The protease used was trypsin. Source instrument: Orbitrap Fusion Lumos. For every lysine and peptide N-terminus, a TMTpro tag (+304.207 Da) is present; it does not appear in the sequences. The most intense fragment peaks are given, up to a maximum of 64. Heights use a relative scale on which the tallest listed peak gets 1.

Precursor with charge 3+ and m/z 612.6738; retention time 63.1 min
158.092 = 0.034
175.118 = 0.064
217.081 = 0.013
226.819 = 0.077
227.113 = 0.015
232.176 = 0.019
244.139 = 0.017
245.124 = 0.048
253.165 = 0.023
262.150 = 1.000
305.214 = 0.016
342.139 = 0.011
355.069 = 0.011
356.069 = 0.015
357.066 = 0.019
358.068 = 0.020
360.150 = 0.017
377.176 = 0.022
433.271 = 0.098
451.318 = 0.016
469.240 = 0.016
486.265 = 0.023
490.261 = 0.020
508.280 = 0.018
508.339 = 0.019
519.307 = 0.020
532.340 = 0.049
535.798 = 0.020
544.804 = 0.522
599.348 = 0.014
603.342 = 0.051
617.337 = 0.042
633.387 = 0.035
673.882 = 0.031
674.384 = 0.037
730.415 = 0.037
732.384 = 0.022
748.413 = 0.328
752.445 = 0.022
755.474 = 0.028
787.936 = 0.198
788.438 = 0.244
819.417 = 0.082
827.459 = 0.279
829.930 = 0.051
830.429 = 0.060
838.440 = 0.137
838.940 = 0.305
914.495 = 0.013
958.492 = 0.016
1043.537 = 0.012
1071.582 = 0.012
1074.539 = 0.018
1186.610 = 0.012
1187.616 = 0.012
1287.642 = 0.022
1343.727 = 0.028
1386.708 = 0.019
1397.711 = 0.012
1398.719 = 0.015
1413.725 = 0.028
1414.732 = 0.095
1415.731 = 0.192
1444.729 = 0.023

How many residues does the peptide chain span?
It contains 13 residues.

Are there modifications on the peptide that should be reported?
None.

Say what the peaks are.
- 175.118: y1
- 262.150: y2
- 377.176: y3
- 490.261: y4
- 603.342: y5
- 732.384: y6
- 819.417: y7
- 544.804: y9^2
- 433.271: b1
- 532.340: b2
- 633.387: b3
- 748.413: b4
- 617.337: b8^2
- 673.882: b9^2
- 787.936: b11^2
- 158.092: y1-NH3
- 244.139: y2-H2O
- 245.124: y2-NH3
- 360.150: y3-NH3
- 958.492: y8-NH3
- 1071.582: y9-NH3
- 535.798: y9-H2O^2
- 1186.610: y10-NH3
- 1287.642: y11-NH3
- 1386.708: y12-NH3
- 217.081: internal TD
- 486.265: internal TDLR
- 305.214: intact tag
- 674.384: b9^2+i
- 788.438: b11^2+i
- 1187.616: y10-NH3+i

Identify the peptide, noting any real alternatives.
QVTDLRSELLDSR
Conf.: confident, 99%

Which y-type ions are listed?
y1, y2, y3, y4, y5, y6, y7 and y9.